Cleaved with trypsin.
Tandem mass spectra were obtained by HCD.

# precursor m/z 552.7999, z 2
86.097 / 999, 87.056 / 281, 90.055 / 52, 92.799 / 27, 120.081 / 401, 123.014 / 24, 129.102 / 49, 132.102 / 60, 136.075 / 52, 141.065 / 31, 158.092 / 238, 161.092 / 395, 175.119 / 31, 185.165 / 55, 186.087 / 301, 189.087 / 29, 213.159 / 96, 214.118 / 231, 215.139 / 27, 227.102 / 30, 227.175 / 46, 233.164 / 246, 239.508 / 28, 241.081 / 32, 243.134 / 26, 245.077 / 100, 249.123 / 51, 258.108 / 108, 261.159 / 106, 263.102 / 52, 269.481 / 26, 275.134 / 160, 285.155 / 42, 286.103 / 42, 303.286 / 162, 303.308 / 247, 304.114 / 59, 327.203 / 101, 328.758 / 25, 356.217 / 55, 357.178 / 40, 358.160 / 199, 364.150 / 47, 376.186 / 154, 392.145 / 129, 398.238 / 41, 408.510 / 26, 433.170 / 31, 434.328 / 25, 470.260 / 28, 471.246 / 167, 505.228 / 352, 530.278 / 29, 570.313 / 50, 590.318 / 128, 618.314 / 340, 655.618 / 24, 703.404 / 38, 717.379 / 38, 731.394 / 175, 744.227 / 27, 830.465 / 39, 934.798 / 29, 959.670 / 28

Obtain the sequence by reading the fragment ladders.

Neutral precursor mass: 1103.585 Da, from m/z 552.7999 at charge 2+.

y series read C-terminus first; origin at water plus a proton (19.018):
y1 90.055: +71.037 = A
y2 161.092: +71.037 = A
y3 275.134: +114.042 = N
MH+ - last y ion: 829.46 = a stretch that the mass alone does not identify

Here is the b series, read from the N-terminus and starting from a proton (1.007):
b2 261.159: +260.152 = a gap that may be F + L/I (this step gives no order)
b3 376.186: +115.027 = D
b4 505.228: +129.042 = E
b5 618.314: +113.086 = L/I
b6 731.394: +113.080 = L/I
b7 830.465: +99.071 = V
Step from the final b ion to the whole peptide (MH+ - H2O): 256.12 = perhaps Q + Q

Sequence with mass gaps: [260.152]DELLVNAA. L is written for L/I.

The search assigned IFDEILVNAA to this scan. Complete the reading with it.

260.152 = IF (calculated 260.152)
Calculated mass 1103.586 Da; observed 1103.585 Da.

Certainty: confident
What each peak is: 86.097 is immonium L/I, 87.056 is immonium N, 90.055 is y1, 120.081 is immonium F, 158.092 is internal NA-CO, 161.092 is y2, 185.165 is internal LV-CO, 186.087 is internal NA, 213.159 is internal LV, 214.118 is internal VN, 215.139 is internal EI-CO, 227.175 is internal IL, 233.164 is a2, 243.134 is internal EI, 245.077 is internal DE, 258.108 is y3-NH3, 261.159 is b2, 263.102 is internal FD, 275.134 is y3, 285.155 is internal VNA, 327.203 is internal LVN, 356.217 is internal EIL, 357.178 is y4-NH3, 358.160 is internal DEI, 376.186 is b3, 392.145 is internal FDE, 398.238 is internal LVNA, 470.260 is y5-NH3, 471.246 is internal DEIL, 505.228 is b4, 590.318 is a5, 618.314 is b5, 703.404 is a6, 731.394 is b6, 830.465 is b7